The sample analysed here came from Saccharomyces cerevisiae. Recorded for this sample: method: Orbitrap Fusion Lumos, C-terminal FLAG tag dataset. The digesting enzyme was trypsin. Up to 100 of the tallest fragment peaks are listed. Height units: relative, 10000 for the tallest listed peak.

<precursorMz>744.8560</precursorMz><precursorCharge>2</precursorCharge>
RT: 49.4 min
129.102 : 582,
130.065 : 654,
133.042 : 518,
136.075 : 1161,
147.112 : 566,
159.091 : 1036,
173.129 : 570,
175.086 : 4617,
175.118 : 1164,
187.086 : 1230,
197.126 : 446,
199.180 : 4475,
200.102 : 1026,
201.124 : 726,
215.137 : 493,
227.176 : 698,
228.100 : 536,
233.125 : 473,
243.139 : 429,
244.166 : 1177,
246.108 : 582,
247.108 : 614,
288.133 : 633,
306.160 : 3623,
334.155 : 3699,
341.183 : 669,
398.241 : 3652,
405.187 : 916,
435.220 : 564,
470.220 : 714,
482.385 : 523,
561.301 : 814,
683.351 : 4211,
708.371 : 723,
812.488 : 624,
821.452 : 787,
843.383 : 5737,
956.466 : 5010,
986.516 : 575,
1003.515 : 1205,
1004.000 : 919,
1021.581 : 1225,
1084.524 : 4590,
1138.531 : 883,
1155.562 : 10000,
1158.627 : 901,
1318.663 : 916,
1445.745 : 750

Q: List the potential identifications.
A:
1. FWAQLC[Carbamidomethyl]PYFTR (confidence 99%)

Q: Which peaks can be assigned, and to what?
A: 175.118 is y(1), 683.351 is y(5), 843.383 is y(6), 956.466 is y(7), 1084.524 is y(8), 1155.562 is y(9), 334.155 is b(2), 470.220 is y(7)-NH3(2+), 1138.531 is y(9)-NH3, 306.160 is a(2), 200.102 is int AQ, 133.042 is imm. C(cam), 136.075 is imm. Y, 159.091 is imm. W

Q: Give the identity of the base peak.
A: m/z 1155.562 is y(9): the last 9 residues (AQLCPYFTR), charge 1+.

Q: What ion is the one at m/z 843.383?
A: mz=843.383; ion=y(6); description=the last 6 residues (CPYFTR), charge 1+

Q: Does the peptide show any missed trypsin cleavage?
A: It has none.